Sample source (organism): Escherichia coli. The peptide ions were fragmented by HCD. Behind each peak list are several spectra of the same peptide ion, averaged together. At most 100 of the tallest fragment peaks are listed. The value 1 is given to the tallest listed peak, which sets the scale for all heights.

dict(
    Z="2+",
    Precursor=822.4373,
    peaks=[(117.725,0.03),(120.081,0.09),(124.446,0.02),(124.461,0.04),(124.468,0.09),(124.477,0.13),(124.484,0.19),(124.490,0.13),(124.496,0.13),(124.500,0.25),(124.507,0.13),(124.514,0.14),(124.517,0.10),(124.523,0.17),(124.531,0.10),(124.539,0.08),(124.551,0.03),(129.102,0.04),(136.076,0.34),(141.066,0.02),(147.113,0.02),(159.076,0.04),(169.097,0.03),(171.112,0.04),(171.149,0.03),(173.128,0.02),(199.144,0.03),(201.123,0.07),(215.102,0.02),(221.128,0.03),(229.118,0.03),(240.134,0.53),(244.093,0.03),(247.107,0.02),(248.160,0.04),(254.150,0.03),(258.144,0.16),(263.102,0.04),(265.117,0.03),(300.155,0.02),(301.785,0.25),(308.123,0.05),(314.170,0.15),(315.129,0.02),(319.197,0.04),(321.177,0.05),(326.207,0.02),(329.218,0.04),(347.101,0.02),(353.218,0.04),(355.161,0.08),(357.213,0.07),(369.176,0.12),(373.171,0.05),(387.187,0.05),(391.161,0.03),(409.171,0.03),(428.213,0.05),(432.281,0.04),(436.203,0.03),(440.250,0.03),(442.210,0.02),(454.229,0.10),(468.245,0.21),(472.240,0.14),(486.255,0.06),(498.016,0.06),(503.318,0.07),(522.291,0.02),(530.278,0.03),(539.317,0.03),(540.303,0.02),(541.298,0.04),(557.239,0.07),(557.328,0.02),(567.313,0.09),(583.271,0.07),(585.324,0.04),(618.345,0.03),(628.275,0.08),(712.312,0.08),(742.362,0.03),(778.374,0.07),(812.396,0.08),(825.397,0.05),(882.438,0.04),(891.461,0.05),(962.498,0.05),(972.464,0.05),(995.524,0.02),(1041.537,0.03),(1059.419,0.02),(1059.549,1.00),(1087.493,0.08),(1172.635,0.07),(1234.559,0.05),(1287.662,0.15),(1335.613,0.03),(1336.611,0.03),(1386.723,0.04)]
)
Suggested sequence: GTVVDIPALC[Carbamidomethyl]DALASK[Methyl]
Assignment confidence: 99%
Alternative assignments: n/a
Modifications: carbamidomethylation on C10 and methylation on K16
Chemical formula: C71H122N18O24S
Theoretical neutral mass: 1642.8600 Da
Species: Escherichia coli
Fragment matches:
141.066,b2-H2O
159.076,b2
240.134,b3-H2O
248.160,y2
258.144,b3
300.155,internal-DAL
314.170,internal-VVD
319.197,y3
329.218,a4
347.101,internal-C[Carbamidomethyl]DA
357.213,b4
432.281,y4
442.210,internal-PALC[Carbamidomethyl]
454.229,b5-H2O
472.240,b5
503.318,y5
530.278,y10²⁺
557.239,internal-PALC[Carbamidomethyl]D
557.328,a6
567.313,b6-H2O
585.324,b6
618.345,y6
628.275,internal-PALC[Carbamidomethyl]DA
778.374,y7
891.461,y8
962.498,y9
1041.537,y10-H2O
1059.549,y10
1172.635,y11
1287.662,y12
1386.723,y13